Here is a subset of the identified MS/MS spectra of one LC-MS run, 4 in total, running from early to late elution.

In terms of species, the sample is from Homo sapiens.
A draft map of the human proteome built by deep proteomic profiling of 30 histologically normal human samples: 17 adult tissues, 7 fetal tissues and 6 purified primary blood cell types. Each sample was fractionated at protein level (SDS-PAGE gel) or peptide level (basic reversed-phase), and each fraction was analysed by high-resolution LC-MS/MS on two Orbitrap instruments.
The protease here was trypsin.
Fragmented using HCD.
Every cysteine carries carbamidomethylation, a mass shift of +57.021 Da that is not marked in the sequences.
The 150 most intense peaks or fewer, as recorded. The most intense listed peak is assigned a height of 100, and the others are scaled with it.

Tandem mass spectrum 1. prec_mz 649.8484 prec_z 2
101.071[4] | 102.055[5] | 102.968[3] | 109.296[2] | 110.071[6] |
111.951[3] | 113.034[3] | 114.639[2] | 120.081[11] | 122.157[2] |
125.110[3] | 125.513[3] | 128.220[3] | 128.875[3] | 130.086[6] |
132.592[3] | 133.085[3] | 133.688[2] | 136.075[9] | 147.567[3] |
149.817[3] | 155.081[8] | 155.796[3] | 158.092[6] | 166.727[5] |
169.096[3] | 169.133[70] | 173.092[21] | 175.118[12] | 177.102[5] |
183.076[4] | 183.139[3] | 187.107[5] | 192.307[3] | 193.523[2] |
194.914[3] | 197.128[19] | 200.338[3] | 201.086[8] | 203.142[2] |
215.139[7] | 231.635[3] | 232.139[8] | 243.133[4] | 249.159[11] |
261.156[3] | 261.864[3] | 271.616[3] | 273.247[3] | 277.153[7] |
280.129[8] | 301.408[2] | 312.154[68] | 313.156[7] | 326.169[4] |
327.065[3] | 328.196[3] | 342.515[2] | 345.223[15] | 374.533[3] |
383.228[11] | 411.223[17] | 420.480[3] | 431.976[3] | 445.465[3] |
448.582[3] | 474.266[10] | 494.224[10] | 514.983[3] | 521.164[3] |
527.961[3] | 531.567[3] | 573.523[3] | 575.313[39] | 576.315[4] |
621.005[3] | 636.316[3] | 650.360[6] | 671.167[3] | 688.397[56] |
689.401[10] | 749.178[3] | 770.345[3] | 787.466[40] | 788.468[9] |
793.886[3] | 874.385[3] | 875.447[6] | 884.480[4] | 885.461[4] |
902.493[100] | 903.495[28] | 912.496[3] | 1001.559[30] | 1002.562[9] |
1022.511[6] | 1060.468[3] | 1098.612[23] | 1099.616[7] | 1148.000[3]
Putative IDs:
  EAPVDVLTQ(+0.98)IGR (confidence 99%)
PTMs: deamidation on Q9 | Formula: C56H95N15O20 | Protein match: Voltage-gated monoatomic cation channel TMEM109 (TMEM109, Q9BVC6) | Taxon: Homo sapiens | Stretches of unproven order: E1-A2
Annotated peaks:
ion	m/z
y1+	175.12
y2+	232.14
y3+	345.22
y4+	474.27
y5+	575.31
y6+	688.40
y7+	787.47
y8+	902.49
y9+	1001.56
y10+	1098.61
b2+	201.09
y1-NH3+	158.09
y3-NH3+	328.20
y8-H2O+	884.48
y8-NH3+	885.46
b2-H2O+	183.08
b3-H2O+	280.13
b5-H2O+	494.22
a1+	102.06
a2+	173.09
int AP	169.10
int PV-CO	169.13
int PV	197.13
int LT	215.14
int Q(+0.98)I	243.13
int PVD	312.15
int PVDV	411.22
int PVD isotope	313.16
y5+ isotope	576.32
y6+ isotope	689.40
y7+ isotope	788.47
y8+ isotope	903.50
y9+ isotope	1002.56
y10+ isotope	1099.62

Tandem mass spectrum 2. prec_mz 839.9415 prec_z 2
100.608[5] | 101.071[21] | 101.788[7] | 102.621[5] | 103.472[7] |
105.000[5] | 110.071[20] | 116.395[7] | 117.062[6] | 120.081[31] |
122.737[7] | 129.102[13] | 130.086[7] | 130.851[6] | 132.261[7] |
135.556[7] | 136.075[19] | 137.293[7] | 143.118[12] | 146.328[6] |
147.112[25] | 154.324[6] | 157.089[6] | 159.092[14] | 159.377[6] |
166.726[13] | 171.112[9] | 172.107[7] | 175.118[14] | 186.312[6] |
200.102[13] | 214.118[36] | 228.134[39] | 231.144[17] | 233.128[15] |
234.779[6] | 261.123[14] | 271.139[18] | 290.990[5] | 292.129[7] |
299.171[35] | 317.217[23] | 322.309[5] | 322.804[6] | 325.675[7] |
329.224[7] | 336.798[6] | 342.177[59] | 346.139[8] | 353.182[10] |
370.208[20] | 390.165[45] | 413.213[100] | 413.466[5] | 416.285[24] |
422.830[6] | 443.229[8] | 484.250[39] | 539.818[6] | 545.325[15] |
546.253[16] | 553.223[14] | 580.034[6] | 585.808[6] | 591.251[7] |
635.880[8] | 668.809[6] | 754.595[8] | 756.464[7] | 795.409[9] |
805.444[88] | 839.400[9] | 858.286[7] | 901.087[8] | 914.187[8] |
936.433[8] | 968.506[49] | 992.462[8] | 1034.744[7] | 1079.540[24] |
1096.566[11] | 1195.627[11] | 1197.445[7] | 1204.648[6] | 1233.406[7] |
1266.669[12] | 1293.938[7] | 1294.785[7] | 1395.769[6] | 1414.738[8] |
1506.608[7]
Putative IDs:
  (+43.01)-AVQAAVQYPYEVGIK (confidence 99%)
PTMs: carbamylation on the N-terminus | Formula: C77H119N19O23 | Protein match: Peroxisomal bifunctional enzyme (EHHADH, Q08426) | Taxon: Homo sapiens | Stretches of unproven order: A1-V2, P9-Y10, G13-I14
Annotated peaks:
ion	m/z
y1+	147.11
y3+	317.22
y4+	416.29
y5+	545.33
y7+	805.44
y8+	968.51
y9+	1096.57
y10+	1195.63
y11+	1266.67
b2+	214.12
b3+	342.18
b4+	413.21
b5+	484.25
y1-H2O+	129.10
y1-NH3+	130.09
y9-NH3+	1079.54
int AV-CO	143.12
int AV	171.11
int QA-CO	172.11
int QA	200.10
int VQ	228.13
int YP-CO	233.13
int YP	261.12
int QAA	271.14
int QY	292.13
int VQA	299.17
int VQAA	370.21
int PYE	390.17
int PYEVG	546.25
imm Q	101.07
imm Y	136.08

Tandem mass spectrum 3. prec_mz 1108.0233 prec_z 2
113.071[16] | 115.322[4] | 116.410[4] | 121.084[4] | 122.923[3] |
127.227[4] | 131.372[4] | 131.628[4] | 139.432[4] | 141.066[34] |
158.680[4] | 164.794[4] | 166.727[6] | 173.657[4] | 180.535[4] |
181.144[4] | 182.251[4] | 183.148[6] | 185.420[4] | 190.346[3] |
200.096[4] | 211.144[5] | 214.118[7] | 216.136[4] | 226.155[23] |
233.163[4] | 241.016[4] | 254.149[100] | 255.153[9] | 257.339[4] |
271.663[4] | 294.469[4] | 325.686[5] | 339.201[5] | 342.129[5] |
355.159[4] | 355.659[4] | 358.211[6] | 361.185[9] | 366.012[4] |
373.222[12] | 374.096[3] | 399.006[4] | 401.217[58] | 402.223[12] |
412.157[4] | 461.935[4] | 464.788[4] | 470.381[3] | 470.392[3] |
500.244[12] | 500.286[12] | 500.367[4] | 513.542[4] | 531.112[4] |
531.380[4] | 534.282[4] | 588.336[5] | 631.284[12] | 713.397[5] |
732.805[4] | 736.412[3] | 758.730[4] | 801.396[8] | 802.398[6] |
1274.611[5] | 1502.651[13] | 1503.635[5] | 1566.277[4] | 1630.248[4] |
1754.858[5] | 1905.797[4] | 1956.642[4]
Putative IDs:
  (+43.01)-PLFVNVNDQTNEGIMHESK (confidence 90%)
PTMs: carbamylation on the N-terminus | Formula: C94H147N27O33S | Protein match: Carbamoyl-phosphate synthase [ammonia], mitochondrial (CPS1, P31327) | Taxon: Homo sapiens | Stretches of unproven order: N5-V6, N7-E12, G13-I14, H16-K19
Annotated peaks:
ion	m/z
y4+	500.24
y5+	631.28
y7+	801.40
y13+	1502.65
b1+	141.07
b2+	254.15
b3+	401.22
b4+	500.29
b6+	713.40
y2-H2O+	216.14
a1+	113.07
a2+	226.16
a3+	373.22
int VN	214.12
int FVN	361.19
b2+ isotope	255.15
b3+ isotope	402.22
y7+ isotope	802.40

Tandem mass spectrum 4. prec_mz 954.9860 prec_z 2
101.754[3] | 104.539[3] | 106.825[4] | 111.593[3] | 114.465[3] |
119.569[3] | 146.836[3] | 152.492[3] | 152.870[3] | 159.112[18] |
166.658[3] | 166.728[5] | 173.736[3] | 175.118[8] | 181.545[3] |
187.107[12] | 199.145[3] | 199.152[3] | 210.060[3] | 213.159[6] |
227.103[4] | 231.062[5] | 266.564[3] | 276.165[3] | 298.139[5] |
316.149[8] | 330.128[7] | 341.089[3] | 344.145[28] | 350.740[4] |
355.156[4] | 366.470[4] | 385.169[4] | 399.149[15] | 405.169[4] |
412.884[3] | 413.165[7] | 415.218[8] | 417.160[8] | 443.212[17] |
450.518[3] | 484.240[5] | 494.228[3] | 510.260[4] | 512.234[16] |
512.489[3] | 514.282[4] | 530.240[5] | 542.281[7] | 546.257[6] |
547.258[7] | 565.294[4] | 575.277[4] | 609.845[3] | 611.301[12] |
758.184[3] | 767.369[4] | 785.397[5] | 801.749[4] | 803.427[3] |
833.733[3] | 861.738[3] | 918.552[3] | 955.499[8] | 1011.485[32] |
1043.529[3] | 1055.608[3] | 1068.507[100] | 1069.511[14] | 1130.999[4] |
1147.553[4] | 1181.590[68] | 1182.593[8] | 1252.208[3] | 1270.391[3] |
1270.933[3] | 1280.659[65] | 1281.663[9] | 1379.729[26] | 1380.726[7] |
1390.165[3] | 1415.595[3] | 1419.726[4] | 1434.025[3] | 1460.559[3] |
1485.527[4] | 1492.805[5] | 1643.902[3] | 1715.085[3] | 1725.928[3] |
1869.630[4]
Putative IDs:
  SVN(+0.98)DIVVLGPEQFYATR (confidence 99%)
PTMs: deamidation on N3 | Formula: C86H133N21O28 | Protein match: Serum paraoxonase/lactonase 3 (PON3, Q15166) | Taxon: Homo sapiens | Stretches of unproven order: S1-V2, N3-D4, P10-E11, Q12-F13, Y14-A15
Annotated peaks:
ion	m/z
y1+	175.12
y2+	276.17
y4+	510.26
y6+	785.40
y8+	1011.49
y9+	1068.51
y10+	1181.59
y11+	1280.66
y12+	1379.73
y13+	1492.81
b2+	187.11
b4+	417.16
b5+	530.24
b4-H2O+	399.15
b5-H2O+	512.23
b6-H2O+	611.30
a2+	159.11
int VV	199.15
int IV	213.16
int PE	227.10
int N(+0.98)D	231.06
int VN(+0.98)D	330.13
int N(+0.98)DI	344.15
int VN(+0.98)DI	443.21
y9+ isotope	1069.51
y10+ isotope	1182.59
y11+ isotope	1281.66
y12+ isotope	1380.73